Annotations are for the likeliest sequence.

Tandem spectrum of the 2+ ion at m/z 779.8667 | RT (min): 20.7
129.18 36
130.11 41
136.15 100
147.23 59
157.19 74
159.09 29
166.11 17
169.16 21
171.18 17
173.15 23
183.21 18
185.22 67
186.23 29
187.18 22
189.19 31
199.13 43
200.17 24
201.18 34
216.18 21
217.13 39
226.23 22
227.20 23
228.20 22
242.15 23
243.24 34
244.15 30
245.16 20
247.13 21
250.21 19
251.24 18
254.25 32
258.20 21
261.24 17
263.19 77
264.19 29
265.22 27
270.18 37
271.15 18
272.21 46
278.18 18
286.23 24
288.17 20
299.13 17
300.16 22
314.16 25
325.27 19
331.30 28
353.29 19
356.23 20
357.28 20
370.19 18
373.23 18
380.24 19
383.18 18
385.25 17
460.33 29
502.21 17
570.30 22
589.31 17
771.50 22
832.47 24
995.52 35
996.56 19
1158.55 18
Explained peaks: 129.18 y1-H2O, 130.11 y1-NH3, 136.15 imm. Y, 147.23 y1, 157.19 a2, 185.22 b2, 201.18 y2-NH3, 254.25 b3-H2O, 272.21 b3, 331.30 y3, 373.23 a4, 383.18 b4-H2O, 460.33 y4, 589.31 y5, 832.47 y7, 995.52 y8, 996.56 y8 M+1, 1158.55 y9
Peptide call: LASEYYNEEELAK - high, 99%
Modifications: none
Calculated monoisotopic mass: 1557.7199 Da
Precursor error: -0.7 ppm
Matched intensity: 39%
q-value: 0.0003
Organism: Apis mellifera

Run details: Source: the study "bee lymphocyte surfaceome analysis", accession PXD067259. The biological material was derived from Apis mellifera. Experimental condition: material: hemocytes; extract: cell-surface tryptic shaving peptides. Proteins were subjected to digestion with trypsin. Tandem mass spectra were obtained on Orbitrap Exploris 240 by means of HCD fragmentation. Fragment m/z values are accurate only to about 0.5.